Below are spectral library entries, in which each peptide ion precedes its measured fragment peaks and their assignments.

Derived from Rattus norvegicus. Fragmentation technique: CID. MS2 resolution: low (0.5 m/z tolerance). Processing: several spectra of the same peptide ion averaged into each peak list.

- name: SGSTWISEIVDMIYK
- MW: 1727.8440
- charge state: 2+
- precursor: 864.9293
|Peak m/z|rel_int|label|
|---:|---:|---:|
|232.1|22|b3|
|272.2|22||
|310.2|58|y2|
|315.2|21|b4-H2O|
|333.1|20|b4|
|339.2|12||
|341.1|13||
|483.2|32||
|491.2|30|a5|
|501.2|38|b5-H2O|
|502.2|24||
|519.2|35|b5|
|596.3|21||
|614.3|58|b6-H2O|
|632.3|42|b6|
|669.3|34|y5|
|683.3|18||
|691.3|27|a7|
|767.8|31||
|768.1|33||
|768.4|35|y6|
|775.4|16||
|847.4|17||
|848.4|19|b8|
|855.2|16||
|856.4|22||
|881.5|22|y7|
|924.1|13||
|1010.5|27|y8|
|1011.6|22|y8 isotope|
|1097.6|100|y9|
|1098.6|69|y9 isotope|
|1175.6|15|b11|
|1210.7|55|y10|
|1211.7|51|y10 isotope|
|1212.6|20||
|1396.7|21|y11|
Conf.: 99%